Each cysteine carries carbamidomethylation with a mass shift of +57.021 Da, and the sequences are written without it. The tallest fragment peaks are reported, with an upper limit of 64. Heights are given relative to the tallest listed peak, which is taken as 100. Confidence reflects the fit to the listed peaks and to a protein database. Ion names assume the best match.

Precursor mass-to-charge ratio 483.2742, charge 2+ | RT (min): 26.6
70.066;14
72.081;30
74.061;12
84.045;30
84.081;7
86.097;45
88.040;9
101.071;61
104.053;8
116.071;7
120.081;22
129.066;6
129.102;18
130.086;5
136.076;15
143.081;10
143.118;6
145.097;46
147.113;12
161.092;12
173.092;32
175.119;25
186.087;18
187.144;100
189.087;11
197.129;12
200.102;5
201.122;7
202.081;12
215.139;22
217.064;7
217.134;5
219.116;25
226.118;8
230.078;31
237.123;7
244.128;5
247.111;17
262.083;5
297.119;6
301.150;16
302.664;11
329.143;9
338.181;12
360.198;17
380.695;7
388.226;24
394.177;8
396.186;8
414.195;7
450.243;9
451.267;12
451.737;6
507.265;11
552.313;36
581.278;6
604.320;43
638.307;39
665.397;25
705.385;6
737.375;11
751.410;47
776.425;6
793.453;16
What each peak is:
m/z 175.119: y1
m/z 338.181: y2
m/z 451.267: y3
m/z 552.313: y4
m/z 665.397: y5
m/z 793.453: y6
m/z 173.092: b2
m/z 301.150: b3
m/z 776.425: y6-NH3
m/z 388.226: y6-H2O(2+)
m/z 74.061: a1
m/z 145.097: a2
m/z 84.045: immonium Q-NH3
m/z 86.097: immonium L/I
m/z 101.071: immonium Q
m/z 136.076: immonium Y
Proposed sequence: TAQITLYR (prob. 99%)
Modified residues: none; Molecular formula: C43H72N12O13; Calculated mass: 964.5342 Da; Matched intensity: 37%; Backbone bonds with an ion: 6 of 7; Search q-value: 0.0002; Protein match: Valine--tRNA ligase (PSYICH_LOCUS2540, A0A9P0G7Q9); Organism: Psylliodes chrysocephalus; Precursor neutral mass: 964.534 Da; Order not shown by the fragments: T1-A2

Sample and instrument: The sample is from Psylliodes chrysocephalus. Sample conditions: material: whole body, adult females (pool of 4). The digest was prepared with trypsin. Acquisition: HCD on Q Exactive.